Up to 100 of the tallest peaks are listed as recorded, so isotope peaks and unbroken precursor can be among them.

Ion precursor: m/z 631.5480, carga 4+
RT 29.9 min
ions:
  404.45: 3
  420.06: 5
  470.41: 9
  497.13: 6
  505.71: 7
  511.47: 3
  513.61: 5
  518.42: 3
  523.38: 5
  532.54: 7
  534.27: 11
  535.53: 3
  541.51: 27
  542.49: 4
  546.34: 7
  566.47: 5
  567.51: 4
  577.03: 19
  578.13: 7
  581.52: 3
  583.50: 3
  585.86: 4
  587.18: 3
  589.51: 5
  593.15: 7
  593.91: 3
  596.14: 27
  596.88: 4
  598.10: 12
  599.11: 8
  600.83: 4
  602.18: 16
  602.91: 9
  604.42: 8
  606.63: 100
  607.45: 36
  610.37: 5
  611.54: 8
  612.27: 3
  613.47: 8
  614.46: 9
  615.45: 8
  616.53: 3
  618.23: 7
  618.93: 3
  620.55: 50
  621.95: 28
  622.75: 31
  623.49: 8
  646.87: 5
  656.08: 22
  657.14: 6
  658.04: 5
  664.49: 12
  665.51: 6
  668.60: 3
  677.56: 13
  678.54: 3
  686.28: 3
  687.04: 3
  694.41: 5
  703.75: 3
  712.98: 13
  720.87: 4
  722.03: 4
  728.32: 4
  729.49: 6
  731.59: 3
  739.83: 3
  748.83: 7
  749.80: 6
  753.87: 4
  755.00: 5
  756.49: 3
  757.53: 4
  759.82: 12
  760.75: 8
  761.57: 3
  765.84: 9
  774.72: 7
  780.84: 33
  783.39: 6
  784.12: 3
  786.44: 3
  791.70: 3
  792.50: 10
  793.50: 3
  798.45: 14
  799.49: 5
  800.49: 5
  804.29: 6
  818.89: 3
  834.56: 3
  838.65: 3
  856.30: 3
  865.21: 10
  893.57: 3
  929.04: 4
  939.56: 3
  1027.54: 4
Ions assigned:
| m/z | ion |
|---|---|
| 470.41 | y9^2 |
| 541.51 | y11^2 |
| 577.03 | y12^2 |
| 604.42 | y6 |
| 611.54 | y13-H2O^2 |
| 620.55 | y13^2 or y19^3 |
| 656.08 | y14^2 |
| 677.56 | b13-H2O^2 |
| 712.98 | b14-H2O^2 |
| 780.84 | y23^3 |
| 792.50 | y17^2 |
| 939.56 | y9 |
| 1027.54 | b9 |
Candidates:
1. IATIHEC(cam)DSGEASAAATPHPATTSK [very strong, 99%]
Chemical formula: C104H167N31O40S
Calculated monoisotopic mass: 2522.1707 Da
Error: -3.1 ppm
Explained intensity: 25%
Protein: Voltage-dependent calcium channel beta subunit-associated regulatory protein (Cbarp, Q66L44)
Taxon: Mus musculus

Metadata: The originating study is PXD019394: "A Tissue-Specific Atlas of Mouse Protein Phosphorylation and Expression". Sample from Mus musculus. Recorded for this sample: run type: fraction series; material: brain; extract: whole proteome, in-gel tryptic digest; fraction: 5. Protease used: trypsin. Peptides were fragmented with CID and the spectra were recorded on LTQ Orbitrap. Fragment tolerance: 0.5 m/z.